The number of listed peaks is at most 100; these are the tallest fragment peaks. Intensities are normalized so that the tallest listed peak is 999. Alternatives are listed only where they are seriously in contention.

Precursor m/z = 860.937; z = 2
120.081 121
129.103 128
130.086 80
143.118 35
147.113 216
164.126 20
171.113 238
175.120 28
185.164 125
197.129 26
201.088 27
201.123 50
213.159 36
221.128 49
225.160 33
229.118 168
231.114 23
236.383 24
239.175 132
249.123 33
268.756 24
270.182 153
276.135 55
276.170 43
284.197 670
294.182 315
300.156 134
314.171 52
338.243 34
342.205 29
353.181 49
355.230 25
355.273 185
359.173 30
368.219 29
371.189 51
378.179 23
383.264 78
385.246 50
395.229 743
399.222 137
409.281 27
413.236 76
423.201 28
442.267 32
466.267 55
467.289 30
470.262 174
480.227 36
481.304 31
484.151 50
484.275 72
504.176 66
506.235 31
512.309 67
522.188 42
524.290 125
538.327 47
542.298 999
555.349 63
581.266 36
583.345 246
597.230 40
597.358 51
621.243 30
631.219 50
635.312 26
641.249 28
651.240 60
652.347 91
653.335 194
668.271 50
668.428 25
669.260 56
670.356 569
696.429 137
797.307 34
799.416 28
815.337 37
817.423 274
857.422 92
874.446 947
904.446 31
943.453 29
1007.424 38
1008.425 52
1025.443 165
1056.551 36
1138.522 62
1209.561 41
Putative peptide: IGLVEALC[Trioxidation]GFQFTFK
Confidence: high, 90%
Competing matches: none close
Chemical formula: C80H121N17O23S | Explained intensity: 81% | Backbone bonds with an ion: 13 of 14 | Source protein: DnaJ homolog subfamily A member 2 (DNAJA2, O60884) | Position in protein: 273-287 | Organism: Homo sapiens | Stretches of unproven order: I1-G2
Fragment ions: y1 = 147.113, y2 = 294.182, y3 = 395.229, y4 = 542.298, y5 = 670.356, y6 = 817.423, y7 = 874.446, y8 = 1025.443, y9 = 1138.522, y10 = 1209.561, b2 = 171.113, b3 = 284.197, b4 = 383.264, b5 = 512.309, b6 = 583.345, b7 = 696.429, b9 = 904.446, y1-H2O = 129.103, y1-NH3 = 130.086, y2-H2O = 276.170, y4-H2O = 524.290, y5-H2O = 652.347, y5-NH3 = 653.335, y6-H2O = 799.416, y7-NH3 = 857.422, y8-H2O = 1007.424, a2 = 143.118, a4 = 355.273, a6 = 555.349, int LV-CO = 185.164, int EA = 201.088, int VE-CO = 201.123, int LV = 213.159, int FT-CO = 221.128, int VE = 229.118, int FT-H2O = 231.114, int FT = 249.123, int GLV = 270.182, int FQ = 276.135, int VEA = 300.156, int EAL = 314.171, int LVE = 342.205, int GLVE = 399.222, int FQF = 423.201, int GFQF = 480.227, int C[Trioxidation]GFQ = 484.151, imm(F) = 120.081

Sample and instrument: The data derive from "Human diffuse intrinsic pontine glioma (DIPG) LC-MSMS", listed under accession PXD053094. Source species: Homo sapiens. The proteins underwent trypsin digestion. Note that the data were acquired on Q Exactive HF with HCD fragmentation.